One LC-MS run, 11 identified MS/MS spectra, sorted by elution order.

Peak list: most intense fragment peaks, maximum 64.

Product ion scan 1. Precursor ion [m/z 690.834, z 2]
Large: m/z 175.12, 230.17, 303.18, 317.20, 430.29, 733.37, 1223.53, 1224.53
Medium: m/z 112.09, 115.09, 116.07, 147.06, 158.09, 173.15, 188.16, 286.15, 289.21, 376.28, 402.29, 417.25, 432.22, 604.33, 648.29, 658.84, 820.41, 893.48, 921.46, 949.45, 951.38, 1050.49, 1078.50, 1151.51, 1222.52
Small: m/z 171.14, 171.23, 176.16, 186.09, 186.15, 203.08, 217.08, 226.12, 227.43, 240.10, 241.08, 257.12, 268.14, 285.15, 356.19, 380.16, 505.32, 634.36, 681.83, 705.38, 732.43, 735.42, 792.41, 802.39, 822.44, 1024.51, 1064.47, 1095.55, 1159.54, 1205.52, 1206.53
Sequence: [+229.1629]-SLC[+71.0371]ESEEQR
Posterior probability: 90%
Ions assigned:
112.09: immonium R-NH3
158.09: y1-NH3
175.12: y1
217.08: int(ES)
230.17: cleaved tag
286.15: y2-NH3
289.21: a1
303.18: y2
317.20: b1
402.29: a2
430.29: b2
432.22: y3
604.33: b3
648.29: y5
681.83: p-H2O 2+
705.38: a4
733.37: b4
792.41: a5
802.39: b5-H2O
820.41: b5
921.46: a6
949.45: b6
951.38: y7
1050.49: a7
1064.47: y8
1078.50: b7

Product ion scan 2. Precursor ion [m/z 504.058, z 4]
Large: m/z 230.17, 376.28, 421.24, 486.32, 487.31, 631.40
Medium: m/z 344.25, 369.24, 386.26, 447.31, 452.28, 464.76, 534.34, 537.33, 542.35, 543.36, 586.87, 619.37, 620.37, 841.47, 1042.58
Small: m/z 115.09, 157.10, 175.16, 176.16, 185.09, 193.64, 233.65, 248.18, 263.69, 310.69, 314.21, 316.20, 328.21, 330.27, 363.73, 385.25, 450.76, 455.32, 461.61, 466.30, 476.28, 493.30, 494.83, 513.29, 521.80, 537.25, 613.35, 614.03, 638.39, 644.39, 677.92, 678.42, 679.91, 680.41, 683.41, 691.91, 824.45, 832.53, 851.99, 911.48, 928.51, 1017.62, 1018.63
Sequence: [TMT6plex]-RPATADSPK[TMT6plex]PSAK[TMT6plex]
Posterior probability: 99%
Calculated monoisotopic mass: 2012.1987 Da
Ions assigned:
157.10: int(SP-CO)
185.09: int(SP)
193.64: b1 2+
230.17: cleaved tag
233.65: b2-NH3 2+
316.20: y4 2+
328.21: b4 2+
363.73: b5 2+
376.28: y1
421.24: b6 2+
447.31: y2
455.32: int(PK[TMT6plex])
461.61: b9 3+
464.76: b7 2+
466.30: b2-NH3
486.32: y5-NH3 2+
494.83: y5 2+
513.29: b8 2+
534.34: y3
537.33: b3-NH3
542.35: int(SPK[TMT6plex])
543.36: y6 2+
586.87: y7 2+
631.40: y4
638.39: b4-NH3
644.39: y8 2+
679.91: y9 2+
680.41: y9 2+ iso1
683.41: b9-NH3 2+
691.91: b9 2+
824.45: b6-NH3
841.47: b6
911.48: b7-NH3
928.51: b7

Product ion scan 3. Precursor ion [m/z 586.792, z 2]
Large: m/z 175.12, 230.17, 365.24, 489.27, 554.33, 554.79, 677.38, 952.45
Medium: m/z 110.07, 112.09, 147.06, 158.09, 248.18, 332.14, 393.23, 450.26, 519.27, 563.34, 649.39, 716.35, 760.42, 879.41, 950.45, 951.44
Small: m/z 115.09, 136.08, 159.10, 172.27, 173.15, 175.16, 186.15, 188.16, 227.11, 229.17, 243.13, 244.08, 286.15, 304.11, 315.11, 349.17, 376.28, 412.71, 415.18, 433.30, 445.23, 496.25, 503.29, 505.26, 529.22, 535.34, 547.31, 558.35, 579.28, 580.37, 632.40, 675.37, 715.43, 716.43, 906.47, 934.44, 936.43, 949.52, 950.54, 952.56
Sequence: [+229.1629]-YGLNM[+15.9949]C[+71.0371]R
Posterior probability: 90%
Ions assigned:
112.09: immonium R-NH3
136.08: immonium Y
158.09: y1-NH3
175.12: y1
230.17: cleaved tag
332.14: y2-NH3
349.17: y2
365.24: a1
393.23: b1
450.26: b2
535.34: a3
554.79: p-CH4SO 2+
563.34: b3
649.39: a4
677.38: b4
716.35: y6-CH4SO
760.42: b5-CH4SO

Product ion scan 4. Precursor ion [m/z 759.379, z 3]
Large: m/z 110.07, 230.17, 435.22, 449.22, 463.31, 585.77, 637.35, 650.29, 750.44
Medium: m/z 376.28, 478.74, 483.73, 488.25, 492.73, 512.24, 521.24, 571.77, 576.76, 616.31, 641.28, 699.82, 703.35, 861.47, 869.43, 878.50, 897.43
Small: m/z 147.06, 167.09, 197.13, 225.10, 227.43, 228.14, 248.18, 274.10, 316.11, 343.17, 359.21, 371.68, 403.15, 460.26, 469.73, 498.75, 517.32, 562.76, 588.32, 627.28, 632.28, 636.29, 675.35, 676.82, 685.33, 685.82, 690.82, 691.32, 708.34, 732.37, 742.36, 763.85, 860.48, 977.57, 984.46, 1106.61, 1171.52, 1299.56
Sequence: [+229.1629]-EEQSGHSGEEVQLC[+71.0371]SK[+229.1629]
Posterior probability: 90%
Ions assigned:
110.07: immonium H
225.10: int(HS)
228.14: int(VQ)
230.17: cleaved tag
274.10: int(SGE)
316.11: int(GEE)
359.21: b1
376.28: y1
403.15: int(SGEE)
449.22: b6 2+
460.26: a2
463.31: y2
483.73: b7-H2O 2+
488.25: b2
492.73: b7 2+
512.24: b8-H2O 2+
521.24: b8 2+
576.76: b9-H2O 2+
585.77: b9 2+
588.32: a3
616.31: b3
637.35: y3
641.28: b10-H2O 2+
650.29: b10 2+
675.35: a4
685.33: b4-H2O
690.82: b11-H2O 2+
691.32: b11-H2O 2+ iso1
699.82: b11 2+
703.35: b4
742.36: b5-H2O
750.44: y4
763.85: b12 2+
860.48: y5-H2O
861.47: y5-NH3
869.43: a6
878.50: y5
897.43: b6
977.57: y6
984.46: b7
1106.61: y7
1299.56: b10

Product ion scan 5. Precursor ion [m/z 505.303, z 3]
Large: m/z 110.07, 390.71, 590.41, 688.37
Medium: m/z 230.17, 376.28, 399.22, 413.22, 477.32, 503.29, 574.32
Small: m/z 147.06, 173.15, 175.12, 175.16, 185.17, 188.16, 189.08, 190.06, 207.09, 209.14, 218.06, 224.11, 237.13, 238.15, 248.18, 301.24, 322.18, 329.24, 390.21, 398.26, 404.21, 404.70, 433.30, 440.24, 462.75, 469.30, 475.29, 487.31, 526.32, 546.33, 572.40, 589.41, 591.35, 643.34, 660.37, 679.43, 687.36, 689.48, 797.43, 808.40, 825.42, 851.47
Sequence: [+229.1629]-VC[+71.0371]ANHVITK[+229.1629]
Posterior probability: 90%
Ions assigned:
110.07: immonium H
209.14: int(HV-CO)
230.17: cleaved tag
237.13: int(HV)
301.24: a1
329.24: b1
376.28: y1
404.21: b5-H2O 2+
404.70: b5-NH3 2+
413.22: b5 2+
462.75: b6 2+
475.29: a2
477.32: y2
503.29: b2
546.33: a3
572.40: y3-H2O
574.32: b3
590.41: y3
660.37: a4
688.37: b4
689.48: y4
797.43: a5
808.40: b5-NH3
825.42: b5

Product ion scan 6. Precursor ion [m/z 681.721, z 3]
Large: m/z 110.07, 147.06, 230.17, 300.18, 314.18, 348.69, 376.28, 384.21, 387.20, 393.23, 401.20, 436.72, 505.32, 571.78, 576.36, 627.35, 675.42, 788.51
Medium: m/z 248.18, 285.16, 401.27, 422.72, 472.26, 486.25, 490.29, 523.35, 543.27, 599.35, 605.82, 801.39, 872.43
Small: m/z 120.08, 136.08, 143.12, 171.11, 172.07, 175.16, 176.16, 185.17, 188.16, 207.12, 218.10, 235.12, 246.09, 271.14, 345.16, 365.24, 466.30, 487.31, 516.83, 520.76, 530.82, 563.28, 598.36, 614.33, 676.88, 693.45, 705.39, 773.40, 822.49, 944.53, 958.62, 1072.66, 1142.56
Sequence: [+229.1629]-YPHC[+71.0371]AVNGLLVAEK[+229.1629]
Posterior probability: 90%
Ions assigned:
110.07: immonium H
136.08: immonium Y
143.12: int(AV-CO)
171.11: int(AV)
172.07: int(NG)
207.12: int(PH-CO)
218.10: int(C[+71.0371]A-CO)
230.17: cleaved tag
235.12: int(PH)
246.09: int(C[+71.0371]A)
271.14: int(VNG)
285.16: int(AVN)
314.18: b3 2+
345.16: int(C[+71.0371]AV)
365.24: a1
376.28: y1
393.23: b1
401.20: b4 2+
436.72: b5 2+
486.25: b6 2+
487.31: y2-H2O
490.29: b2
505.32: y2
543.27: b7 2+
563.28: b8-NH3 2+
571.78: b8 2+
576.36: y3
599.35: a3
627.35: b3
675.42: y4
773.40: a4
788.51: y5
801.39: b4
872.43: b5
958.62: y7
1072.66: y8
1142.56: b8

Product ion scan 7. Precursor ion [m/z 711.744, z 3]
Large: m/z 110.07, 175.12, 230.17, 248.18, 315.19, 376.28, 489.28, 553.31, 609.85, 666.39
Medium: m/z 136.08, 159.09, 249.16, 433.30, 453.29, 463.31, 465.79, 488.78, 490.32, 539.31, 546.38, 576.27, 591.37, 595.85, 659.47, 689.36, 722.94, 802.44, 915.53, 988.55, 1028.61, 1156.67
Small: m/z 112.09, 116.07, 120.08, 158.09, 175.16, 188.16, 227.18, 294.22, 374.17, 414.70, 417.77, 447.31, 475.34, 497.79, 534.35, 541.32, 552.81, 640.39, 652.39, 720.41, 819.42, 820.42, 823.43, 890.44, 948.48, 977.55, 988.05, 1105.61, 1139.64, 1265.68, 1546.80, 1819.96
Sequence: [+229.1629]-K[+229.1629]C[+71.0371]TDQLLLLGQTDR
Posterior probability: 90%
Ions assigned:
112.09: immonium R-NH3
158.09: y1-NH3
175.12: y1
227.18: int(LL)
230.17: cleaved tag
294.22: b1 2+
374.17: y3-NH3
489.28: b4 2+
553.31: b5 2+
576.27: y5
609.85: b6 2+
666.39: b7 2+
689.36: y6
722.94: b8 2+
802.44: y7
915.53: y8
977.55: b4
1028.61: y9
1105.61: b5
1139.64: y10-NH3
1156.67: y10
1546.80: y13

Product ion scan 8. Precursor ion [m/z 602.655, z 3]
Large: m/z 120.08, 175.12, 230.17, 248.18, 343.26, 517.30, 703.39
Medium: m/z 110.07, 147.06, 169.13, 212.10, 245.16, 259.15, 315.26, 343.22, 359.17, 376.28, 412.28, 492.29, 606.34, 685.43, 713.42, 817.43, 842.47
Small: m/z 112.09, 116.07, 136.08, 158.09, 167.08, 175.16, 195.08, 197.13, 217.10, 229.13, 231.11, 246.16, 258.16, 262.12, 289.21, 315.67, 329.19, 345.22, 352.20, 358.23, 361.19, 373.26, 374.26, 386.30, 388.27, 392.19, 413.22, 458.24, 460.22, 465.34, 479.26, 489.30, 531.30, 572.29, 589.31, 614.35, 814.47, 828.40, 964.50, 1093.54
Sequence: [+229.1629]-IC[+71.0371]PVEFNPNFVAR
Posterior probability: 90%
Ions assigned:
112.09: immonium R-NH3
120.08: immonium F
158.09: y1-NH3
169.13: int(PV-CO)
175.12: y1
197.13: int(PV)
212.10: int(NP)
229.13: y2-NH3
230.17: cleaved tag
246.16: y2
262.12: int(FN)
315.26: a1
343.26: b1
345.22: y3
352.20: y6 2+
359.17: int(FNP)
361.19: int(NFV)
458.24: int(PNFV)
489.30: a2
492.29: y4
517.30: b2
589.31: y5-NH3
606.34: y5
614.35: b3
685.43: a4
703.39: y6
713.42: b4
814.47: a5
817.43: y7
842.47: b5
964.50: y8
1093.54: y9

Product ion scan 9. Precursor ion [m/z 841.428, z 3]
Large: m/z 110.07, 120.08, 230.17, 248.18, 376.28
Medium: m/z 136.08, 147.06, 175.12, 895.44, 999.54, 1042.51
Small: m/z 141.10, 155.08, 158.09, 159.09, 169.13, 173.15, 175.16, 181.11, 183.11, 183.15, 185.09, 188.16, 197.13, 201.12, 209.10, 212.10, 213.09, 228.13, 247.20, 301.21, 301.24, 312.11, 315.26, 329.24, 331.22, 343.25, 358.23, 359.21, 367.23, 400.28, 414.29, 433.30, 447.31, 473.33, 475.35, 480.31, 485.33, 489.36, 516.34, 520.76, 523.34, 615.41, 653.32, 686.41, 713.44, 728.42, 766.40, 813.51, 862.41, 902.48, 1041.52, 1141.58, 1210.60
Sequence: [+229.1629]-MEYLEFVC[+71.0371]HAPSEYFK[+229.1629]
Posterior probability: 90%
Ions assigned:
110.07: immonium H
120.08: immonium F
136.08: immonium Y
181.11: int(HA-CO)
185.09: int(PS)
209.10: int(HA)
230.17: cleaved tag
312.11: int(C[+71.0371]H)
376.28: y1
523.34: y2
653.32: b3
686.41: y3
766.40: b4
895.44: b5
902.48: y5
999.54: y6
1042.51: b6
1141.58: b7

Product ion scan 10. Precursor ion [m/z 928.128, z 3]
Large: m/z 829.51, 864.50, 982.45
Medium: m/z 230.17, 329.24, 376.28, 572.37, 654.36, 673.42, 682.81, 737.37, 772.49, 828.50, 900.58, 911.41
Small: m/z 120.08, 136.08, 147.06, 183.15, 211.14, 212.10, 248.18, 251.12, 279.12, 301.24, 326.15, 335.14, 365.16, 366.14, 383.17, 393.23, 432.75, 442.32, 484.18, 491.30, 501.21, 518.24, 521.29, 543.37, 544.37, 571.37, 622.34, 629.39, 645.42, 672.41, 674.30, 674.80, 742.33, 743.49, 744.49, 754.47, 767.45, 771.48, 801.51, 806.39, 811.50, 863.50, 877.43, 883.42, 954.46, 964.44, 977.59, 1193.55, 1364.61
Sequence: [+229.1629]-YQTDC[+71.0371]APNNGYFMIPLYDK[+229.1629]
Posterior probability: 90%
Ions assigned:
120.08: immonium F
136.08: immonium Y
230.17: cleaved tag
326.15: int(PNN)
335.14: int(NGY)
376.28: y1
383.17: int(PNNG)
393.23: b1
432.75: y5 2+
491.30: y2
521.29: b2
622.34: b3
654.36: y3
737.37: b4
767.45: y4
864.50: y5
883.42: a5
911.41: b5
954.46: a6
964.44: b6-H2O
977.59: y6
982.45: b6
1193.55: b8
1364.61: b10

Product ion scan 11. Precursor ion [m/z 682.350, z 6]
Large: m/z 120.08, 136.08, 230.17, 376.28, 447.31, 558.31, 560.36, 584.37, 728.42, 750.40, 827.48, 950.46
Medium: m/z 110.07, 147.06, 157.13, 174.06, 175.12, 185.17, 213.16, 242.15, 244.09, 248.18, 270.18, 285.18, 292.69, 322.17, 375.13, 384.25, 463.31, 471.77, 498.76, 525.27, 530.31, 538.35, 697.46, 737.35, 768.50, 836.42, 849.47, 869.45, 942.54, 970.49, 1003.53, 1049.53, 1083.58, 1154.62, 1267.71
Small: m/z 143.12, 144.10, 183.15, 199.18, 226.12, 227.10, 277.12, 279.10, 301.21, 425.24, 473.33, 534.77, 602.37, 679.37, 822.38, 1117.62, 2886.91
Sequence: [+229.1629]-FQSSAVM[+15.9949]ALQEAC[+71.0371]EAYLVGLFEDTNLC[+71.0371]AIHAK[+229.1629]
Posterior probability: 90%
Ions assigned:
110.07: immonium H
120.08: immonium F
136.08: immonium Y
185.17: int(LV-CO)
213.16: int(LV)
230.17: cleaved tag
242.15: int(LQ)
270.18: int(LVG)
277.12: int(FE)
292.69: y3 2+
375.13: int(EAC[+71.0371])
376.28: y1
447.31: y2
471.77: y6 2+
584.37: y3
697.46: y4
750.40: b5
768.50: y5
849.47: b6
942.54: y6
970.49: y23 3+
1049.53: b8-H2O

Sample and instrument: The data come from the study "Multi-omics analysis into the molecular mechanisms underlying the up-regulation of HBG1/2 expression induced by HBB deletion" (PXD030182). Sample origin: Homo sapiens. The study asks how homozygous knockout of HBB in the human erythroid progenitor cell line HUDEP2 leads to up-regulation of HBG1/2 (fetal globin). Wild-type and HBB-knockout cells (three biological replicates each) were compared by ATAC-seq, RNA-seq, TMT-labelled proteomics and TiO2-enriched phosphoproteomics. Sample conditions: strain: HUDEP2; material: cells; mixed conditions: wild type and HBB knockout. Protease used: trypsin. Mass spectrometer LTQ Orbitrap, fragmentation HCD.